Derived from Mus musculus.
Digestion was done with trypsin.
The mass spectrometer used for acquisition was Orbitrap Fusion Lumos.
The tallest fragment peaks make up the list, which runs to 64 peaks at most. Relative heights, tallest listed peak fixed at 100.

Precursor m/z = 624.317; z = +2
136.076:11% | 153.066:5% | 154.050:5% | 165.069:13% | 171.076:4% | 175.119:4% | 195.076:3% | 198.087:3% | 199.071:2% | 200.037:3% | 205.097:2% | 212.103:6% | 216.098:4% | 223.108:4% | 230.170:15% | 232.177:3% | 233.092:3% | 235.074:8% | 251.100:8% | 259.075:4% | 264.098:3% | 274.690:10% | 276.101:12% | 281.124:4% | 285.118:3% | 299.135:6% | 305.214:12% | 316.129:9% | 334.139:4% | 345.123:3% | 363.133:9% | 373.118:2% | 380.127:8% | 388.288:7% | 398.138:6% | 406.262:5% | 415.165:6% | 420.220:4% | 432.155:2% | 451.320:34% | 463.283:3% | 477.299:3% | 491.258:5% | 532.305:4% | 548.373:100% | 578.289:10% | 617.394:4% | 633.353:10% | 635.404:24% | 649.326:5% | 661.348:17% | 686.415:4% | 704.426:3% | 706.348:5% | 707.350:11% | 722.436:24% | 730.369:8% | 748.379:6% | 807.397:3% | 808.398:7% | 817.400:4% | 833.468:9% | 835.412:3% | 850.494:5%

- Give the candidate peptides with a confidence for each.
  YSM[Oxidation]QSSPK[TMTpro] (0.99)

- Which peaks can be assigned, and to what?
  {"548.37": "y2", "451.32": "y1", "722.44": "y4", "635.40": "y3", "276.10": "M[Oxidation]Q internal", "305.21": "whole tag", "136.08": "immonium Y", "833.47": "y5-NH3", "363.13": "SM[Oxidation]Q internal", "251.10": "b2", "380.13": "b3-H2O", "235.07": "SM[Oxidation] internal", "398.14": "b3", "850.49": "y5", "216.10": "QS internal", "334.14": "b3-CH4SO", "223.11": "a2", "617.39": "y3-H2O", "198.09": "QS-H2O internal", "345.12": "SM[Oxidation]Q-H2O internal", "233.09": "b2-H2O", "704.43": "y4-H2O"}

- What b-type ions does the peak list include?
  b2 and b3.

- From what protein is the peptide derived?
  Cathepsin D (Ctsd, P18242), residues 55 to 62.

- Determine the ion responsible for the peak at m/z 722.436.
  Peak m/z 722.436 -> y4: the last 4 residues (SSPK), charge 1+.

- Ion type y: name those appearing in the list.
  y1, y2, y3, y4 and y5.